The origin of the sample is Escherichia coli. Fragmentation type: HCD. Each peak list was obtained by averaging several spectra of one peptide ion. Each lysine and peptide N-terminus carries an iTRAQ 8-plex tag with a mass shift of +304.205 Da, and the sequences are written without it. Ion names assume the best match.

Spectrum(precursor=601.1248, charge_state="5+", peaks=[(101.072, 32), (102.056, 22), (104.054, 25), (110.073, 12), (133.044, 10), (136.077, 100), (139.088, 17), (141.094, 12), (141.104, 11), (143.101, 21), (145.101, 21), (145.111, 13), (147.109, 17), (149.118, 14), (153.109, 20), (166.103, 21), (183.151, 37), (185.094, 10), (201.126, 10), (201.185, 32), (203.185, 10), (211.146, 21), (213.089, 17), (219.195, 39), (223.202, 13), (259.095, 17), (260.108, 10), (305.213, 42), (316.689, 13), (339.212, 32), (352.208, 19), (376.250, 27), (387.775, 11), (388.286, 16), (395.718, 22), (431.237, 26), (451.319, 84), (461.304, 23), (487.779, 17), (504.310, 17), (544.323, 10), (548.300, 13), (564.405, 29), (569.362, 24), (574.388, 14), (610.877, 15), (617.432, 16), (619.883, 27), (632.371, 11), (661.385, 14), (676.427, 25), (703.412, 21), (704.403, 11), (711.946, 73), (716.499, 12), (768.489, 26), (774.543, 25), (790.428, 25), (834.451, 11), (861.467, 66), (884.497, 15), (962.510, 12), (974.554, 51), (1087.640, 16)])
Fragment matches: 101.07 [immonium Q], 102.06 [immonium E], 104.05 [immonium M], 136.08 [immonium Y], 305.21 [intact tag], 376.25 [b1], 387.78 [y4^2+], 451.32 [y1], 504.31 [b2], 564.41 [y2], 632.37 [b3], 703.41 [b4], 774.54 [y4], 834.45 [b5], 962.51 [b6]
Candidates: {"AQQAMQLMQESNYTDALPLLK": 0.90}
Modified residues: only the fixed ones; Molecular formula: C117[13C]14H217N33[15N]2O40S2; Monoisotopic mass: 3000.5874 Da; Backbone bonds with an ion: 9 of 20; From protein: Chaperedoxin (cnoX, P77395); Residues: 118-138; Residues the ladder does not order: L7-L17, P18-L19